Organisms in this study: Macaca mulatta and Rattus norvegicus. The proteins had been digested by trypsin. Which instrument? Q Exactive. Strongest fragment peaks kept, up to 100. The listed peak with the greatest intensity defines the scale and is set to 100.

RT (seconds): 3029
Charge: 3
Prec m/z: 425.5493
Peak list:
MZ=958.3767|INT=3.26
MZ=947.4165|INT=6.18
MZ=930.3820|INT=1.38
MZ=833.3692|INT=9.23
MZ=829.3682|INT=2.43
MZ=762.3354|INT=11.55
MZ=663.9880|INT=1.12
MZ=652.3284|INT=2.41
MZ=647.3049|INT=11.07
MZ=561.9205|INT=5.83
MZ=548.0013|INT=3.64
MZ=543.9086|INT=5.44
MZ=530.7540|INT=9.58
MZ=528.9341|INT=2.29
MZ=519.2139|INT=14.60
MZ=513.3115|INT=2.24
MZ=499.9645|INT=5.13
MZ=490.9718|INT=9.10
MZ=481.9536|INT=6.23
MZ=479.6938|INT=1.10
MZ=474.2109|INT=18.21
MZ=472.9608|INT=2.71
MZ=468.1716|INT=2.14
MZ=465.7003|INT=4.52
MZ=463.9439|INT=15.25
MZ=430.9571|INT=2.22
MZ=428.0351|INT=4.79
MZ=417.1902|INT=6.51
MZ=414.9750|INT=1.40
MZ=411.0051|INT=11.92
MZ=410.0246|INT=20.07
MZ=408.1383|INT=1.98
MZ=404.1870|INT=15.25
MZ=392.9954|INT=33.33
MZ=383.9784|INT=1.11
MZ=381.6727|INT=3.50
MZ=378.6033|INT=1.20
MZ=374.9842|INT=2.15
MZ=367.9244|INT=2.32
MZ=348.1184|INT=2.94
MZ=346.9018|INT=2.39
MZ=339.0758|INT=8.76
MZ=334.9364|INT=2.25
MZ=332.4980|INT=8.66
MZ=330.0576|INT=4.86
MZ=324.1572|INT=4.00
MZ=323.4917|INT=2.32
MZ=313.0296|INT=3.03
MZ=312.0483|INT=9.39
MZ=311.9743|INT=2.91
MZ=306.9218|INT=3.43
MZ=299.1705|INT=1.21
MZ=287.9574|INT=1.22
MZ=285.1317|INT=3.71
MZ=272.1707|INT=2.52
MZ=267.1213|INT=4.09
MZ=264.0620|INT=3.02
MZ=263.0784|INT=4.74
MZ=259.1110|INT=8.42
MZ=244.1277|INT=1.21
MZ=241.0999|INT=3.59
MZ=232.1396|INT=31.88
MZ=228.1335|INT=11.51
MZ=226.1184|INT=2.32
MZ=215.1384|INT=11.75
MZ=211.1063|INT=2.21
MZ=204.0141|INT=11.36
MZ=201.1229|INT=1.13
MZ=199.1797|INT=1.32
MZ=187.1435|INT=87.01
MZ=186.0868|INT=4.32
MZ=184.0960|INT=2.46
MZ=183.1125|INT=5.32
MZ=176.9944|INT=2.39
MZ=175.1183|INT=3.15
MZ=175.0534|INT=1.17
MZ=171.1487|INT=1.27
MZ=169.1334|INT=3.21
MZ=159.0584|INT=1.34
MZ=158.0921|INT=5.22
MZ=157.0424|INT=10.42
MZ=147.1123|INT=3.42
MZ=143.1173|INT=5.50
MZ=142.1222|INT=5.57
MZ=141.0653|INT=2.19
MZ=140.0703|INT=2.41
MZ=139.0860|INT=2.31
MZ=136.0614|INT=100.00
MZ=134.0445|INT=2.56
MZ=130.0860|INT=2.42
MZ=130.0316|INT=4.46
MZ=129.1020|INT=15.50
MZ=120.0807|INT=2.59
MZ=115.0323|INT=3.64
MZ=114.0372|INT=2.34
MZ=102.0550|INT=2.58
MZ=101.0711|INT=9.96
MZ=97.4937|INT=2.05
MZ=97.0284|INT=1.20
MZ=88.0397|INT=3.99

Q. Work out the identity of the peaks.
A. {"88.0397": "immonium D", "158.0921": "y1-NH3", "175.1183": "y1", "187.1435": "a2", "215.1384": "b2", "232.1396": "y2", "299.1705": "int. INA", "324.1572": "y6++", "381.6727": "y7++", "404.1870": "y4", "417.1902": "y8++", "465.7003": "y9-NH3++", "474.2109": "y9++", "519.2139": "y5", "530.7540": "y10++", "647.3049": "y6", "762.3354": "y7", "833.3692": "y8", "930.3820": "y9-NH3", "947.4165": "y9"}

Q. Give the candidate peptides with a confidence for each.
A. TIINADKDGDGR - confident